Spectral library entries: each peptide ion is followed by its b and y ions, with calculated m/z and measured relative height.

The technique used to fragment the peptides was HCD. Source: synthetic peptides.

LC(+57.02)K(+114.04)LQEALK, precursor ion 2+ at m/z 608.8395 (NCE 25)
147.113: 2500 <y(1)> / 260.197: 1200 <y(2)> / 274.122: 3899 <b(2)> / 331.234: 1200 <y(3)>
460.277: 1500 <y(4)> / 472.282: 1300 <y(7)++> / 479.245: 300 <b(7)++> / 516.260: 2800 <b(3)>
552.298: 10000 <y(8)++> / 588.335: 2500 <y(5)> / 629.344: 1100 <b(4)> / 701.419: 4299 <y(6)>
757.403: 700 <b(5)> / 886.445: 900 <b(6)> / 943.557: 7100 <y(7)> / 957.482: 1100 <b(7)>
1070.566: 2400 <b(8)> / 1103.588: 800 <y(8)>

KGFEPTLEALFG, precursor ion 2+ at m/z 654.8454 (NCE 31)
223.108: 8901 <y(2)> / 336.192: 400 <y(3)> / 387.213: 200 <b(7)++> / 451.735: 2100 <b(8)++>
462.235: 800 <b(4)> / 487.253: 2200 <b(9)++> / 543.795: 200 <b(10)++> / 660.335: 500 <b(6)>
773.419: 1200 <b(7)> / 902.462: 3301 <b(8)> / 973.499: 8599 <b(9)> / 1086.583: 10000 <b(10)>

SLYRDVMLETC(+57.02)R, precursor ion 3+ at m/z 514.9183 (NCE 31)
175.119: 1700 <y(1)> / 201.123: 1300 <b(2)> / 218.602: 200 <y(3)++> / 318.161: 400 <b(5)++>
335.150: 900 <y(2)> / 339.666: 500 <y(5)++> / 367.695: 400 <b(6)++> / 405.186: 100 <y(6)++>
433.215: 100 <b(7)++> / 436.197: 6201 <y(3)> / 520.288: 300 <b(4)> / 565.240: 10000 <y(4)>
590.284: 700 <y(9)++> / 635.315: 2900 <b(5)> / 671.816: 9600 <y(10)++> / 678.324: 8599 <y(5)>
728.358: 500 <y(11)++> / 734.383: 6802 <b(6)> / 809.364: 1500 <y(6)> / 865.424: 6899 <b(7)>
908.433: 300 <y(7)> / 978.508: 1000 <b(8)> / 1023.460: 100 <y(8)> / 1107.550: 200 <b(9)>

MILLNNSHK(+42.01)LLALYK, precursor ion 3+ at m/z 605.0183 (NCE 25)
147.113: 100 <y(1)> / 245.132: 1500 <b(2)> / 310.176: 100 <y(2)> / 358.216: 300 <b(3)>
614.856: 100 <y(10)++> / 671.878: 1300 <y(11)++> / 728.420: 2200 <y(12)++> / 784.962: 10000 <y(13)++>
841.504: 1500 <y(14)++>

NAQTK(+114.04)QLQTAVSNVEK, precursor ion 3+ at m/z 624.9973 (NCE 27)
147.113: 1000 <y(1)> / 186.087: 2600 <b(2)> / 276.155: 800 <y(2)> / 314.146: 2100 <b(3)>
375.224: 500 <y(3)> / 393.199: 400 <b(6)++> / 415.194: 800 <b(4)> / 424.230: 300 <y(8)++>
449.741: 800 <b(7)++> / 489.267: 1100 <y(4)> / 513.770: 300 <b(8)++> / 564.294: 700 <b(9)++>
576.299: 4199 <y(5)> / 599.812: 800 <b(10)++> / 657.331: 700 <b(5)> / 675.367: 6001 <y(6)>
729.899: 1500 <y(12)++> / 746.404: 6001 <y(7)> / 780.423: 2800 <y(13)++> / 785.390: 1600 <b(6)>
844.452: 1100 <y(14)++> / 847.452: 10000 <y(8)> / 879.971: 700 <y(15)++> / 898.474: 900 <b(7)>
975.511: 3501 <y(9)> / 1026.533: 400 <b(8)> / 1088.595: 1400 <y(10)> / 1216.653: 700 <y(11)>

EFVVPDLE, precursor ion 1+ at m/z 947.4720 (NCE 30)
148.060: 1600 <y(1)> / 261.145: 2300 <y(2)> / 277.118: 4399 <b(2)> / 376.187: 4700 <b(3)>
473.224: 10000 <y(4)> / 475.255: 700 <b(4)> / 572.293: 1700 <y(5)>

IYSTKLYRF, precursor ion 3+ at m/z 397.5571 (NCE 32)
166.086: 1200 <y(1)> / 277.155: 500 <b(2)> / 322.187: 700 <y(2)> / 363.719: 1899 <y(5)++>
414.242: 1300 <y(6)++> / 457.758: 2000 <y(7)++> / 485.251: 4199 <y(3)> / 539.290: 1600 <y(8)++>
593.329: 300 <b(5)> / 598.335: 10000 <y(4)> / 726.430: 5000 <y(5)> / 827.477: 3301 <y(6)>
914.509: 2500 <y(7)>

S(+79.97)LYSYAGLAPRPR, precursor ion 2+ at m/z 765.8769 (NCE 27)
175.119: 400 <y(1)> / 272.172: 1500 <y(2)> / 281.090: 400 <b(2)> / 383.738: 700 <y(7)++>
419.256: 1500 <y(8)++> / 444.153: 800 <b(3)> / 500.788: 2100 <y(9)++> / 525.326: 2600 <y(4)>
544.304: 5698 <y(10)++> / 596.363: 3501 <y(5)> / 625.836: 7300 <y(11)++> / 682.378: 10000 <y(12)++>
709.447: 400 <y(6)> / 837.505: 1000 <y(8)> / 1000.569: 500 <y(9)> / 1006.428: 300 <b(9)>
1087.601: 1200 <y(10)> / 1259.582: 600 <b(11)>

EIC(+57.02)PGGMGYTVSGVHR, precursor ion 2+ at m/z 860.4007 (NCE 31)
175.119: 900 <y(1)> / 243.134: 600 <b(2)> / 312.178: 800 <y(2)> / 403.165: 600 <b(3)>
411.246: 200 <y(3)> / 468.268: 700 <y(4)> / 555.300: 1600 <y(5)> / 582.285: 200 <y(11)++>
610.796: 200 <y(12)++> / 614.260: 200 <b(6)> / 654.368: 1000 <y(6)> / 659.322: 4399 <y(13)++>
739.337: 1899 <y(14)++> / 755.416: 1899 <y(7)> / 918.479: 1200 <y(8)> / 975.501: 3899 <y(9)>
1106.541: 1300 <y(10)> / 1163.563: 1600 <y(11)> / 1220.584: 1899 <y(12)> / 1317.637: 10000 <y(13)>
1477.667: 800 <y(14)>

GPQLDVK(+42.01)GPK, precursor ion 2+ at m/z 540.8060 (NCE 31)
147.113: 300 <y(1)> / 155.081: 3201 <b(2)> / 244.166: 1000 <y(2)> / 283.140: 2900 <b(3)>
301.187: 4099 <y(3)> / 343.198: 100 <y(6)++> / 396.224: 900 <b(4)> / 463.769: 100 <y(8)++>
471.293: 2800 <y(4)> / 511.251: 500 <b(5)> / 512.295: 4399 <y(9)++> / 570.361: 2900 <y(5)>
610.320: 200 <b(6)> / 685.388: 8701 <y(6)> / 780.425: 300 <b(7)> / 798.472: 10000 <y(7)>
926.531: 4199 <y(8)>

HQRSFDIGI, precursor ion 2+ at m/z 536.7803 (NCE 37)
132.102: 900 <y(1)> / 189.123: 1100 <y(2)> / 255.133: 200 <b(4)++> / 266.125: 400 <b(2)>
328.667: 500 <b(5)++> / 386.180: 10000 <b(6)++> / 422.226: 200 <b(3)> / 442.722: 300 <b(7)++>
471.233: 400 <b(8)++> / 509.258: 100 <b(4)> / 656.326: 200 <b(5)> / 771.353: 5200 <b(6)>
807.436: 400 <y(7)> / 884.437: 200 <b(7)> / 935.495: 800 <y(8)> / 941.459: 500 <b(8)>

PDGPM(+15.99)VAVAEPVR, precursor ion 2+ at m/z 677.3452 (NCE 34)
175.119: 4800 <y(1)> / 213.087: 1899 <b(2)> / 270.108: 2000 <b(3)> / 274.187: 200 <y(2)>
367.161: 200 <b(4)> / 371.240: 6499 <y(3)> / 500.283: 1000 <y(4)> / 514.197: 600 <b(5)>
542.795: 400 <y(10)++> / 571.320: 3799 <y(5)> / 613.265: 300 <b(6)> / 670.388: 4600 <y(6)>
684.302: 200 <b(7)> / 741.425: 10000 <y(7)> / 840.494: 5200 <y(8)> / 987.529: 400 <y(9)>
1141.603: 200 <y(11)> / 1179.571: 100 <b(12)> / 1256.630: 300 <y(12)>

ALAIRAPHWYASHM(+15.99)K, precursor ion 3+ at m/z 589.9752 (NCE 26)
147.113: 1719 <y(1)> / 185.128: 3125 <b(2)> / 256.166: 781 <b(3)> / 294.148: 2969 <y(2)>
298.698: 312 <b(6)++> / 415.753: 8125 <b(8)++> / 431.207: 469 <y(3)> / 469.713: 4219 <y(7)++>
508.793: 7188 <b(9)++> / 518.239: 1094 <y(4)> / 525.351: 625 <b(5)> / 586.769: 781 <y(9)++>
589.276: 5938 <y(5)> / 596.388: 1094 <b(6)> / 625.843: 1250 <b(11)++> / 669.359: 1094 <b(12)++>
700.338: 781 <y(11)++> / 737.889: 2031 <b(13)++> / 752.340: 5469 <y(6)> / 756.880: 2188 <y(12)++>
792.399: 10000 <y(13)++> / 811.406: 1250 <b(14)++> / 830.500: 6406 <b(8)> / 848.941: 469 <y(14)++>
938.419: 2969 <y(7)> / 1075.478: 312 <y(8)>

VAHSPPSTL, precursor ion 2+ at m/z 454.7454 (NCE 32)
132.102: 8799 <y(1)> / 171.113: 500 <b(2)> / 233.150: 6099 <y(2)> / 246.632: 1400 <b(5)++>
295.158: 700 <b(6)++> / 308.172: 5400 <b(3)> / 320.182: 300 <y(3)> / 338.674: 200 <b(7)++>
369.693: 100 <y(7)++> / 395.204: 10000 <b(4)> / 417.234: 400 <y(4)> / 492.257: 3101 <b(5)>
514.287: 900 <y(5)> / 589.309: 800 <b(6)> / 676.341: 2500 <b(7)> / 777.389: 1600 <b(8)>